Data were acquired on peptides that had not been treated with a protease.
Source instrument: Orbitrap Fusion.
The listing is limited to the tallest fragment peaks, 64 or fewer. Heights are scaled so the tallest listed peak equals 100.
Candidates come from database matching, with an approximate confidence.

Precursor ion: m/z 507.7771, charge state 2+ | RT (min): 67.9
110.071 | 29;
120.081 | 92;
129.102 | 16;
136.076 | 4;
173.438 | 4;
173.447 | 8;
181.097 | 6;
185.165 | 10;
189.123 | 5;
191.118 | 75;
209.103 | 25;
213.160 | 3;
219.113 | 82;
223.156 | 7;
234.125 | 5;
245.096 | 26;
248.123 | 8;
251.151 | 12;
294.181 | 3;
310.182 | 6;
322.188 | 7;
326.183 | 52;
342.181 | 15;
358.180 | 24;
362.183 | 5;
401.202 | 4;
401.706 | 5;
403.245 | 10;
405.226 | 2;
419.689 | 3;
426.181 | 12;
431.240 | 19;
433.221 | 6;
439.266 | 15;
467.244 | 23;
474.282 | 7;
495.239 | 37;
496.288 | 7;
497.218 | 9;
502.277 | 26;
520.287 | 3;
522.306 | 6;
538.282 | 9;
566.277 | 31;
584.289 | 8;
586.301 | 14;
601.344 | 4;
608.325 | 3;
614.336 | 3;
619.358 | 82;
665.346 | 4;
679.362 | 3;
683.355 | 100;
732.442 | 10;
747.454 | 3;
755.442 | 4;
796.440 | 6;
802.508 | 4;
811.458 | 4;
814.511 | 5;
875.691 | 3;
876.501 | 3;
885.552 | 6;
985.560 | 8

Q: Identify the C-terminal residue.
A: V (valine).

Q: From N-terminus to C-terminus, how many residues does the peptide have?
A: Residue count: 9.

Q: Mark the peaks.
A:
- 189.123: y_2 +AV
- 326.183: y_3 +H
- 439.266: y_4 +I
- 586.301: y_5 +M[+15.9949]
- 683.355: y_6 +P
- 342.181: y_6++
- 796.440: y_7 +I
- 219.113: b_2 +FA
- 522.306: y_5-CH4SO
- 619.358: y_6-CH4SO
- 310.182: y_6-CH4SO++
- 732.442: y_7-CH4SO
- 191.118: a_2
- 209.103: int HA
- 223.156: int IH-CO
- 245.096: int PM[+15.9949]
- 251.151: int IH
- 322.188: int IHA
- 358.180: int IPM[+15.9949]
- 495.239: int PM[+15.9949]IH
- 566.277: int PM[+15.9949]IHA
- 110.071: H immonium
- 120.081: F immonium

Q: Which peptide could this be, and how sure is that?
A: FAIPM[+15.9949]IHAV (99%)

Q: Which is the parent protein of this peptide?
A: ATP-dependent RNA helicase DDX24 (DDX24, Q9GZR7), residues 247 to 255.

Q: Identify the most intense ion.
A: The peak at m/z 683.355 comes from y_6, that is, the last 6 residues (PMIHAV), charge 1+.

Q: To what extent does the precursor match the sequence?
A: Calculation gives m/z 507.7757, hence an error of +2.8 ppm.